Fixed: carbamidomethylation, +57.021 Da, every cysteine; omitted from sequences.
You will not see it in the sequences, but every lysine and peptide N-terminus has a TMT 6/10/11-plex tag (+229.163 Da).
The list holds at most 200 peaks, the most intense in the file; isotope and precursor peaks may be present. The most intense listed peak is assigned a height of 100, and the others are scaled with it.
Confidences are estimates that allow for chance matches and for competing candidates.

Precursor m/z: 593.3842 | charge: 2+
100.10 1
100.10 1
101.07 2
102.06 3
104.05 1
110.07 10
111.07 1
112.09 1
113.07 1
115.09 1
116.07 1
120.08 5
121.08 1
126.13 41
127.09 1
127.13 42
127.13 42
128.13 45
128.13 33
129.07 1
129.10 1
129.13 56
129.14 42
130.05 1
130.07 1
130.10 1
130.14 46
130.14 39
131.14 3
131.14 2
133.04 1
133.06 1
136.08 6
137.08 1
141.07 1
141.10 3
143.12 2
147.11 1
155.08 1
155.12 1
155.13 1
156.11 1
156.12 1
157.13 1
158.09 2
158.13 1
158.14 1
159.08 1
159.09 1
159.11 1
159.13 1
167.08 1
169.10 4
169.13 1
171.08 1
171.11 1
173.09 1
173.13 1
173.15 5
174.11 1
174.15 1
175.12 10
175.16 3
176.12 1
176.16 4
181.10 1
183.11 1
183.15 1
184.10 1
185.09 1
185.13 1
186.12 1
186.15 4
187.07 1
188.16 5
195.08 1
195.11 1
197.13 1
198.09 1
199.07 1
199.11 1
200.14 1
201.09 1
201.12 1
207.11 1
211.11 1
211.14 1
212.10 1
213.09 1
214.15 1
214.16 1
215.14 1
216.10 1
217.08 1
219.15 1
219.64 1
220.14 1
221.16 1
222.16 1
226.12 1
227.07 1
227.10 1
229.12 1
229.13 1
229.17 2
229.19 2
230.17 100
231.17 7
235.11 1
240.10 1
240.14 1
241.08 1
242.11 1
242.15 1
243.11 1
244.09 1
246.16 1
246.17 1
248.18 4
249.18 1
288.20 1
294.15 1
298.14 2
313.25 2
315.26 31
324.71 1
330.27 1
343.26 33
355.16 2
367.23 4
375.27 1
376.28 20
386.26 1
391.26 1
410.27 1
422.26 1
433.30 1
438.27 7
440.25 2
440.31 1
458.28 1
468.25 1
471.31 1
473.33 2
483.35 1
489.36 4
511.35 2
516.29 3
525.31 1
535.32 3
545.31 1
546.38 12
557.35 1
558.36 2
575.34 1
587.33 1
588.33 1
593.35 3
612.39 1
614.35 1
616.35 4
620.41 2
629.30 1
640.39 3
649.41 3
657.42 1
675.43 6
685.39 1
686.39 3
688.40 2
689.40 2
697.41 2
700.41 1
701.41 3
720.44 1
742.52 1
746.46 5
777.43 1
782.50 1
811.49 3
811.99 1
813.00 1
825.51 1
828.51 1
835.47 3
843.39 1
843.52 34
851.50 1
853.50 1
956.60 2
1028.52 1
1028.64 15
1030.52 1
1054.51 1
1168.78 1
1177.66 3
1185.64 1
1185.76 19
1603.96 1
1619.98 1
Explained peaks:
- imm. E, 102.06
- tag reporter, 126.13
- tag reporter, 127.13
- tag reporter, 127.13
- tag reporter, 128.13
- tag reporter, 128.13
- tag reporter, 129.13
- tag reporter, 129.14
- tag reporter, 130.14
- tag reporter, 130.14
- tag reporter, 131.14
- tag reporter, 131.14
- cleaved tag, 230.17
- cleaved tag M+1, 231.17
- int PAE, 298.14
- a1, 315.26
- b1, 343.26
- int PAEG, 355.16
- y1, 376.28
- y6 2+, 422.26
- b2, 440.31
- int PAEGL, 468.25
- a3, 483.35
- y2, 489.36
- b3, 511.35
- y3, 546.38
- a4, 612.39
- b4, 640.39
- y4-H2O, 657.42
- y4, 675.43
- b5, 697.41
- y5, 746.46
- y6-H2O, 825.51
- y6, 843.52
- prec, 1185.76
Best hit: LPAEGLK
Match confidence: 50%
Not ruled out: IPAEGIK (50%)

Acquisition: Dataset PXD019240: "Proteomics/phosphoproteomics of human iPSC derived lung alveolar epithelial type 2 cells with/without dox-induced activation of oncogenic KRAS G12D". Taxon: Homo sapiens. Recorded for this sample: strain: iPSC line with NKX2-1 GFP and SFTPC tdTomato reporters; material: iPSC-derived alveolar epithelial type 2 cells; genotype: doxycycline-inducible KRAS G12D in AAVS1; extract: whole proteome; tmt mix: doxycycline vs vehicle. The digestion used trypsin. Analysis was carried out on Q Exactive HF-X. Fragment m/z values are singly charged equivalents where a charge could be assigned, and as recorded otherwise.